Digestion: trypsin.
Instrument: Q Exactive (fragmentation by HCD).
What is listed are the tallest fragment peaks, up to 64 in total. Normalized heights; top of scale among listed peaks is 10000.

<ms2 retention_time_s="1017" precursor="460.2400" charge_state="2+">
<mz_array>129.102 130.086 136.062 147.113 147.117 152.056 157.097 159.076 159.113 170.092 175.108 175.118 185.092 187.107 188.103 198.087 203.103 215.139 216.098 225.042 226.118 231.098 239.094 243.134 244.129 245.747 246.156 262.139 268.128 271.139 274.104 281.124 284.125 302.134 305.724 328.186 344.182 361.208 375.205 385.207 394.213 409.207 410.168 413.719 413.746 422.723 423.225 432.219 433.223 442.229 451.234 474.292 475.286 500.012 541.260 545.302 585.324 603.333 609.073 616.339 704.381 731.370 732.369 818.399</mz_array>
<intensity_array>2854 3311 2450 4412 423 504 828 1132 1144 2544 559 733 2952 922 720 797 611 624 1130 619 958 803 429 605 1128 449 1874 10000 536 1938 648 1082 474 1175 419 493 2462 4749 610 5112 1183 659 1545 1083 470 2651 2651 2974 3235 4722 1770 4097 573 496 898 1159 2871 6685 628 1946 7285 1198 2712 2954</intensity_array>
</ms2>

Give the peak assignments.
{"147.113": "y(1)", "262.139": "y(2)", "361.208": "y(3)", "474.292": "y(4)", "603.333": "y(5)", "704.381": "y(6)", "216.098": "b(3)", "129.102": "y(1)-H2O", "130.086": "y(1)-NH3", "244.129": "y(2)-H2O", "344.182": "y(3)-NH3", "585.324": "y(5)-H2O", "394.213": "y(7)-H2O++", "422.723": "y(8)-H2O++", "198.087": "b(3)-H2O", "541.260": "b(6)-H2O", "188.103": "a(3)", "451.234": "parent-H2O++", "159.076": "internal GT", "175.108": "internal TT-CO", "185.092": "internal TT-H2O", "203.103": "internal TT", "215.139": "internal EL-CO", "231.098": "internal TE", "243.134": "internal EL", "328.186": "internal LVD", "423.225": "y(8)-H2O++ iso1"}

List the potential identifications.
1) GGTTELVDK (99%)

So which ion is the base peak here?
The annotation at m/z 262.139 is y(2), which stands for the last 2 residues (DK), charge 1+.

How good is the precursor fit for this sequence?
The calculated m/z is 460.2402, so the error is -0.4 ppm.

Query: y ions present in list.
y1, y2, y3, y4, y5 and y6.

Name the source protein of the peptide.
ATP-dependent RNA helicase DeaD (deaD, A0A2K8UFI2), residues 365 to 373.